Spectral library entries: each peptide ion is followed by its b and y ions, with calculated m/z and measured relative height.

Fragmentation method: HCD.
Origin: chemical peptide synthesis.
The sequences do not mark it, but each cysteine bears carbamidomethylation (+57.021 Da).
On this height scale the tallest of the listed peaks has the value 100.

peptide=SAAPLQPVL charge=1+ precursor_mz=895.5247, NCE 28
132.102 <1> y1
159.076 <2> b2
230.114 <7> b3
231.170 <9> y2
327.166 <16> b4
328.223 <48> y3
440.250 <34> b5
456.282 <22> y4
568.309 <100> b6
569.366 <1> y5
665.362 <7> b7
666.419 <78> y6
737.456 <19> y7
764.430 <12> b8

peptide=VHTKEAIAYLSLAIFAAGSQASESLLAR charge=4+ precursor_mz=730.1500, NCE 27
175.119 <18> y1
237.135 <10> b2
246.156 <36> y2
338.182 <3> b3
344.703 <2> y6++
359.240 <28> y3
388.219 <2> y7++
390.224 <5> b7++
423.738 <2> y8++
425.743 <6> b8++
466.598 <4> b13+++
472.324 <17> y4
487.767 <7> y9++
504.292 <11> b14+++
507.274 <21> b9++
531.283 <9> y10++
553.315 <30> b15+++
559.356 <42> y5
559.794 <4> y11++
563.816 <32> b10++
576.994 <40> b16+++
595.312 <11> y12++
595.320 <11> b5
600.673 <14> b17+++
607.332 <24> b11++
619.680 <11> b18+++
630.831 <8> y13++
648.691 <5> b19+++
663.874 <19> b12++
666.357 <5> b6
688.399 <29> y6
699.393 <100> b13++
704.365 <15> y14++
755.935 <70> b14++
760.907 <5> y15++
775.431 <93> y7
779.441 <8> b7
829.469 <32> b15++
846.468 <75> y8
850.478 <10> b8
864.988 <25> b16++
896.484 <3> y18++
900.506 <18> b17++
929.017 <8> b18++
972.533 <6> b19++
974.527 <23> y9
1013.541 <8> b9
1061.559 <13> y10
1118.580 <27> y11
1126.618 <4> y22++
1126.625 <4> b10
1189.617 <14> y12
1260.654 <5> y13

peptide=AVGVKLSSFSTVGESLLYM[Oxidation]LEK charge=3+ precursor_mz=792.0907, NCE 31
147.113 <38> y1
171.113 <36> b2
228.134 <15> b3
276.155 <14> y2
327.203 <19> b4
389.239 <19> y3
536.275 <27> y4
568.382 <13> b6
617.346 <7> b13++
655.414 <9> b7
681.867 <8> b14++
699.338 <74> y5
742.446 <18> b8
812.422 <97> y6
889.514 <35> b9
925.506 <37> y7
976.546 <42> b10
1012.538 <48> y8
1077.594 <35> b11
1141.581 <20> y9
1176.662 <11> b12
1198.602 <100> y10
1297.671 <9> y11
1398.719 <9> y12

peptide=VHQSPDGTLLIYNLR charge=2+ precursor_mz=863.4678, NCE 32
175.119 <7> y1
237.135 <100> b2
288.203 <2> y2
365.193 <47> b3
402.246 <4> y3
452.225 <16> b4
549.278 <1> b5
565.309 <11> y4
637.859 <4> y11++
664.305 <4> b6
678.393 <9> y5
681.375 <1> y12++
745.404 <1> y13++
791.477 <8> y6
813.934 <19> y14++
822.374 <1> b8
904.561 <6> y7
1005.609 <3> y8
1048.542 <3> b10
1062.631 <33> y9
1161.626 <2> b11
1177.658 <6> y10
1274.710 <67> y11
1324.690 <1> b12
1361.742 <54> y12
1489.801 <43> y13

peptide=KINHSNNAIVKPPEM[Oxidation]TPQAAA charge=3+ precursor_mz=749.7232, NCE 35
161.092 <33> y2
232.129 <7> y3
404.707 <22> b7++
440.225 <100> b8++
457.241 <14> y5
493.288 <16> b4
496.767 <37> b9++
546.301 <11> b10++
580.320 <8> b5
610.349 <5> b11++
658.875 <4> b12++
694.363 <4> b6
771.923 <8> b14++
808.406 <7> b7
834.425 <5> y16++
845.441 <9> b15++
879.443 <35> b8
895.965 <46> b16++
992.527 <32> b9
1008.520 <12> b18++
1028.472 <7> y10
1091.596 <43> b10
1219.691 <14> b11

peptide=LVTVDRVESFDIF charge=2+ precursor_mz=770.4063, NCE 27
166.086 <20> y1
213.160 <38> b2
279.170 <20> y2
314.207 <9> b3
394.197 <2> y3
413.276 <1> b4
456.761 <1> b8++
500.277 <3> b9++
528.303 <1> b5
541.266 <1> y4
564.272 <1> y9++
573.811 <1> b10++
613.806 <1> y10++
628.298 <1> y5
631.325 <36> b11++
684.404 <4> b6
687.867 <3> b12++
783.472 <8> b7
912.515 <23> b8
999.547 <9> b9
1012.510 <2> y8
1127.537 <5> y9
1146.615 <13> b10
1226.605 <4> y10
1261.642 <100> b11
1327.653 <18> y11
1374.726 <10> b12
1426.721 <1> y12

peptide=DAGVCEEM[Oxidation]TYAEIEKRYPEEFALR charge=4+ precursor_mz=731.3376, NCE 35
175.119 <32> y1
187.071 <54> b2
244.093 <100> b3
288.203 <3> y2
343.161 <13> b4
359.240 <2> y3
431.227 <2> y7++
503.192 <1> b5
506.309 <8> y4
517.616 <3> y12+++
584.309 <5> y14+++
590.809 <6> y9++
635.351 <7> y5
638.663 <4> y15+++
654.857 <36> y10++
672.346 <5> y16+++
719.378 <21> y11++
721.358 <5> y17+++
764.372 <5> y18+++
764.394 <5> y6
775.920 <29> y12++
807.386 <2> y19+++
840.441 <32> y13++
860.730 <11> y20+++
875.960 <58> y14++
957.491 <32> y15++
1008.015 <30> y16++
1024.510 <5> y8
1081.533 <9> y17++
1146.054 <8> y18++
1210.576 <3> y19++

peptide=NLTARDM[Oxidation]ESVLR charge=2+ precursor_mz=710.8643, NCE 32
175.119 <100> y1
228.134 <32> b2
288.203 <8> y2
329.182 <9> b3
387.271 <7> y3
474.303 <49> y4
517.732 <3> b9++
546.777 <4> y9++
556.320 <10> b5
567.266 <3> b10++
597.301 <3> y10++
603.346 <10> y5
653.843 <2> y11++
671.347 <56> b6
750.381 <14> y6
865.408 <8> y7
947.425 <12> b8
1034.457 <6> b9
1133.526 <12> b10
1246.610 <13> b11

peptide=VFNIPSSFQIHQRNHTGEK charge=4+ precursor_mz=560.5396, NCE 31
147.113 <7> y1
247.144 <20> b2
333.177 <2> y3
361.187 <30> b3
434.225 <6> y4
474.271 <2> b4
485.247 <2> y8++
527.934 <1> y13+++
553.776 <5> y9++
556.945 <2> y14+++
571.283 <1> y5
589.296 <91> y15+++
610.318 <6> y10++
674.347 <7> y11++
747.882 <8> y12++
791.398 <30> y13++
834.914 <59> y14++
841.427 <2> y7
883.440 <100> y15++
969.486 <2> y8